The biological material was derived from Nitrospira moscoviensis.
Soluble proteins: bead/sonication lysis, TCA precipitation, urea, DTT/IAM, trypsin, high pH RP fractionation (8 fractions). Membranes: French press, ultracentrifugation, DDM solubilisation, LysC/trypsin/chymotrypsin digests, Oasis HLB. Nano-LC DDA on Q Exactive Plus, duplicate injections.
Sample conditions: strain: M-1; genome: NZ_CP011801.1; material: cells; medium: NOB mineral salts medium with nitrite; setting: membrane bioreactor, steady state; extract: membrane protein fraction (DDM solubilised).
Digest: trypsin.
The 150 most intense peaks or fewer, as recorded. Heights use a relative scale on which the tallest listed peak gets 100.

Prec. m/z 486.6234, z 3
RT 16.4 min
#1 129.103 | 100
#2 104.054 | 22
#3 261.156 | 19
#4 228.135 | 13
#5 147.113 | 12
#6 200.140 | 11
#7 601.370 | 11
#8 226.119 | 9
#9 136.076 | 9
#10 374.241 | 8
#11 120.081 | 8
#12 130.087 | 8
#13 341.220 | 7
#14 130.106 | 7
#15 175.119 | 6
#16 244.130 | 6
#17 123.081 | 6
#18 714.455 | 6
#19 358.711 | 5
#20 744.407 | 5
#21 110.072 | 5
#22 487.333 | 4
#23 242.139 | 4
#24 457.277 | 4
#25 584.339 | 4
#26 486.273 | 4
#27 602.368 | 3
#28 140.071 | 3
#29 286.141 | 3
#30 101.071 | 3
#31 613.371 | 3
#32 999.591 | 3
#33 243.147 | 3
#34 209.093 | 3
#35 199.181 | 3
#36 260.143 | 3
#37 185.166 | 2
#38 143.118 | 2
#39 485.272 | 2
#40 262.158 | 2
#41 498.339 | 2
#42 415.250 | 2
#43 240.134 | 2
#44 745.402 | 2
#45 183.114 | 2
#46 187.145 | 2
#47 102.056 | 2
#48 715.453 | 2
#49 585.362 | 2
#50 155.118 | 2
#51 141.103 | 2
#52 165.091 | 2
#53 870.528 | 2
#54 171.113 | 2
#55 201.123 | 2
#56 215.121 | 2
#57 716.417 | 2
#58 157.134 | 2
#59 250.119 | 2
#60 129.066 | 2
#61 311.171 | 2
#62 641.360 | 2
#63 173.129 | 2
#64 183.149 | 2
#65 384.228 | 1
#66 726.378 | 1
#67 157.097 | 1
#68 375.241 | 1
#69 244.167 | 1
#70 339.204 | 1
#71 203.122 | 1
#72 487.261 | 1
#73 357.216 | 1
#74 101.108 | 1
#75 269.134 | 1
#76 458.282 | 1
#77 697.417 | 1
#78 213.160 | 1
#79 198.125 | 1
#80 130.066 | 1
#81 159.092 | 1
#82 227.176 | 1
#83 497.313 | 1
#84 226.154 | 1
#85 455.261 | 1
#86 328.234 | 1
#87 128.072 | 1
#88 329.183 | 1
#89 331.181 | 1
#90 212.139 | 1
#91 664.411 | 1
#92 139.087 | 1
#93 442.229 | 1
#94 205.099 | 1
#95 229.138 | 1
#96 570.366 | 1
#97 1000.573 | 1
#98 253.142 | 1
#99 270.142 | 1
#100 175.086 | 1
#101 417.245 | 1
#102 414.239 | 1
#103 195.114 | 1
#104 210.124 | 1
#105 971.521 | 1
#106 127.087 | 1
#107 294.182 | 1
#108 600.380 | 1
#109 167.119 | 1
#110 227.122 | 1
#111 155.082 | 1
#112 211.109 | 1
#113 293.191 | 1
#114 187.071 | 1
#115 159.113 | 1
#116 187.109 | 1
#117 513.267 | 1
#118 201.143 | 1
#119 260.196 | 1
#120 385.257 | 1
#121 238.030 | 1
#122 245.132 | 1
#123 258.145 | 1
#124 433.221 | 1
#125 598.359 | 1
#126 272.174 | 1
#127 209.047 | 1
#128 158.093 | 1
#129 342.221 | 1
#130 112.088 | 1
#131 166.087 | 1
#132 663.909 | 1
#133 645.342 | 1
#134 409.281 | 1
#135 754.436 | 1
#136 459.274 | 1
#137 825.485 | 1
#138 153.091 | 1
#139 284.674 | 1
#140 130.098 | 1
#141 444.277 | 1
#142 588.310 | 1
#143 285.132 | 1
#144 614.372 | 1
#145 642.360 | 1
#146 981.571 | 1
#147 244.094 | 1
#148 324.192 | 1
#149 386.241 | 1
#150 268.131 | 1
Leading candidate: MKAKEGVINLLNK - very high, 99%
Modified residues: none
Molecular formula: C64H116N18O18S
Error: +3.3 ppm
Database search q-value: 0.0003
Source protein: Bacterioferritin (bfrB, A0A0K2G8K8)
Location: 1-13
Protein's organism: Nitrospira moscoviensis
Order not shown by the fragments: none
Fragment matches: 101.108: imm K | 102.056: imm E | 104.054: imm M | 129.103: y(1)-H2O | 130.087: y(1)-NH3 | 147.113: y(1) | 243.147: y(2)-H2O | 244.130: y(2)-NH3 | 244.167: y(4)²⁺ | 245.132: y(2)-NH3 isotope | 260.143: b(2) | 261.156: y(2) | 262.158: y(2) isotope | 268.131: EGV-H2O internal | 286.141: EGV internal | 311.171: AKE-H2O internal | 328.234: KAK internal | 329.183: AKE internal | 331.181: b(3) | 341.220: INL internal | 342.221: INL internal isotope | 357.216: y(3)-NH3 | 374.241: y(3) | 375.241: y(3) isotope | 384.228: GVIN internal | 414.239: KEGV internal | 455.261: NLLN internal | 457.277: KAKE internal | 458.282: KAKE internal isotope | 459.274: b(4) | 584.339: y(5)-NH3 | 588.310: b(5) | 601.370: y(5) | 602.368: y(5) isotope | 645.342: b(6) | 663.909: y(12)²⁺ | 664.411: y(12)²⁺ isotope | 697.417: y(6)-NH3 | 714.455: y(6) | 715.453: y(6) isotope | 716.417: a(7) | 744.407: b(7) | 870.528: y(8) | 971.521: b(9) | 981.571: y(9)-H2O | 999.591: y(9)